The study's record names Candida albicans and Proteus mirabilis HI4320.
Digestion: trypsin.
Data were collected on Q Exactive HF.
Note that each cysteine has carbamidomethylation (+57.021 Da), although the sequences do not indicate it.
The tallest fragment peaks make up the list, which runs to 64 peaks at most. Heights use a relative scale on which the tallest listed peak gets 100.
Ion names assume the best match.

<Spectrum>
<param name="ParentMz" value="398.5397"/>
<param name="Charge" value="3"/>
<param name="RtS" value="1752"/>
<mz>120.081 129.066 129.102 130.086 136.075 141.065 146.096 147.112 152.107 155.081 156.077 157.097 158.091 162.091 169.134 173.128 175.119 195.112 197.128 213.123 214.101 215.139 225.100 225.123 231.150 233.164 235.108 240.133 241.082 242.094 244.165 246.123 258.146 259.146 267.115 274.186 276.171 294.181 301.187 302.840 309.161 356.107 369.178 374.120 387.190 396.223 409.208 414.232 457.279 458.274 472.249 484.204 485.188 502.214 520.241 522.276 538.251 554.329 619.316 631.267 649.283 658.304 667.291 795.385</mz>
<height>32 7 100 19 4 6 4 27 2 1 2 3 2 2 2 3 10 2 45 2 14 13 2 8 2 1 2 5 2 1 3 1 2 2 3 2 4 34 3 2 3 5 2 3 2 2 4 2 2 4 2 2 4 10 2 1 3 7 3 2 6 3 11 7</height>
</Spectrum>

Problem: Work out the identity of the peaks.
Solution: 120.081 = imm F | 129.102 = y1-H2O | 130.086 = y1-NH3 | 147.112 = y1 | 215.139 = a2 | 225.123 = b2-H2O | 276.171 = y2-H2O | 294.181 = y2 | 356.107 = int(EED-H2O) | 369.178 = int(KEE-H2O) | 374.120 = int(EED) | 387.190 = int(KEE) | 409.208 = y3 | 414.232 = int(GVKE) | 502.214 = int(KEED) | 520.241 = y4-H2O | 538.251 = y4 | 649.283 = y5-H2O | 667.291 = y5 | 795.385 = y6

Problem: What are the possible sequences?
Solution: ELGVKEEDFK [high]

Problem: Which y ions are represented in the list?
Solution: y1, y2, y3, y4, y5 and y6.

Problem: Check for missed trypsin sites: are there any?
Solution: The missed-cleavage count is 1, with no cut after K5.

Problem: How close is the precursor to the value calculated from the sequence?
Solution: Taking 398.5398 as the calculated m/z, the error equals -0.2 ppm.

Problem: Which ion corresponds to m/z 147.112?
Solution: The peak at m/z 147.112 belongs to y1, i.e. the last residue (K), charge 1+.